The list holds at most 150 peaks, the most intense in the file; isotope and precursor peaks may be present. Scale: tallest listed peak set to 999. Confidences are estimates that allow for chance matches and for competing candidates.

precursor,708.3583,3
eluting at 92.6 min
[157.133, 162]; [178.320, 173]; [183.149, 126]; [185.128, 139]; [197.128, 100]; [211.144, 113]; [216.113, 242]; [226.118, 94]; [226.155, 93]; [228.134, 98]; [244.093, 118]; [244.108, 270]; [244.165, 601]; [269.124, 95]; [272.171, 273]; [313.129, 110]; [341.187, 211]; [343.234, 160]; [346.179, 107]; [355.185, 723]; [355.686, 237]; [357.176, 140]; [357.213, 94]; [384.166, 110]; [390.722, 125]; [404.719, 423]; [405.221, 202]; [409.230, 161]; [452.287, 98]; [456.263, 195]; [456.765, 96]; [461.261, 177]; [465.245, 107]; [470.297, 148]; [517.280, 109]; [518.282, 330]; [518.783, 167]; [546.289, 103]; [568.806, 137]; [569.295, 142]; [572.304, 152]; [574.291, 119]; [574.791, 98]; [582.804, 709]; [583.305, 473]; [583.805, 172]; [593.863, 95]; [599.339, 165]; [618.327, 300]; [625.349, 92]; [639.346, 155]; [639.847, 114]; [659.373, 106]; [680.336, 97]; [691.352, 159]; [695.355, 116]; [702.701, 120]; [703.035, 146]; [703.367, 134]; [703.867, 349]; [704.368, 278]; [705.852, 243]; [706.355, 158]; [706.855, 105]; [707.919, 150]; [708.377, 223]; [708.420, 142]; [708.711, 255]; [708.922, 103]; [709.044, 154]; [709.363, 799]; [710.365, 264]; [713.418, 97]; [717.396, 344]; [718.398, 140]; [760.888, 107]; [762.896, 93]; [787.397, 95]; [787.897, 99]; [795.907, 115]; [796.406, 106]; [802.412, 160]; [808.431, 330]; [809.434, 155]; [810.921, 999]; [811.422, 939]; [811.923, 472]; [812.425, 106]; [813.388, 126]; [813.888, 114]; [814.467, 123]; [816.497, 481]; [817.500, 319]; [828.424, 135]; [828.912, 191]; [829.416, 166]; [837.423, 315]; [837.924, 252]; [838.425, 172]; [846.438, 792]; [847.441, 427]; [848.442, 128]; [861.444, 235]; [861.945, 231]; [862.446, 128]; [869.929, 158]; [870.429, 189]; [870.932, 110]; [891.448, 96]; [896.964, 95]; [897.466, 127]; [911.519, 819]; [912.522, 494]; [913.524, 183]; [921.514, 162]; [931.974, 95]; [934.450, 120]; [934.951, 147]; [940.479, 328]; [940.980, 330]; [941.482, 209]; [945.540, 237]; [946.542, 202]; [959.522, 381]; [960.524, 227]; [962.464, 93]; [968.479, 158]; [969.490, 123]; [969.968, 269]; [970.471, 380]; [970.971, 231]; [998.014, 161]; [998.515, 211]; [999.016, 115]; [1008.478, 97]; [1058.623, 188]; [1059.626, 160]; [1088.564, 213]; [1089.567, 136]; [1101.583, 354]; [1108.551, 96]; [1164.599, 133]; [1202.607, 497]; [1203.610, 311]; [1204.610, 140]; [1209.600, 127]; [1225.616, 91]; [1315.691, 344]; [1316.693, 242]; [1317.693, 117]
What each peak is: y2 +PR = 272.171, y3 +H = 409.230, y4 +H = 546.289, y5 +I = 659.373, y8 +GHD = 968.479, y11 +GSL = 1225.616, y13^2+ +AN = 705.852, y15^2+ +PI = 810.921, y16^2+ +T = 861.444, y17^2+ +A = 896.964, y18^2+ +S = 940.479, b2 +GW = 244.108, y15-NH3^2+ = 802.412, b3-H2O = 313.129, b4-H2O = 384.166, b7-H2O = 695.355, a2 = 216.113, y13^2+ isotope = 706.355, y13^2+ 2nd isotope = 706.855, y15^2+ isotope = 811.422, y15^2+ 2nd isotope = 811.923, y15^2+ 3rd isotope = 812.425, y16^2+ isotope = 861.945, y16^2+ 2nd isotope = 862.446, y17^2+ isotope = 897.466, y18^2+ isotope = 940.980, y18^2+ 2nd isotope = 941.482, y8 isotope = 969.490
Top candidate: GWSATPIANGSLGHDIHHPR, almost certain, 99%
Calculated monoisotopic mass: 2122.0457 Da | Order not shown by the fragments: G1-W2, P6-I7, A8-N9, G10-L12, G13-D15, P19-R20

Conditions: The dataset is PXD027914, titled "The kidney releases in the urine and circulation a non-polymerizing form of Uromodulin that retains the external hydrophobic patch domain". Experimental condition: organism: Homo sapiens; method: Orbitrap Fusion Lumos, trypsin digest, EThcD. Digestion protease: trypsin. These are HCD spectra.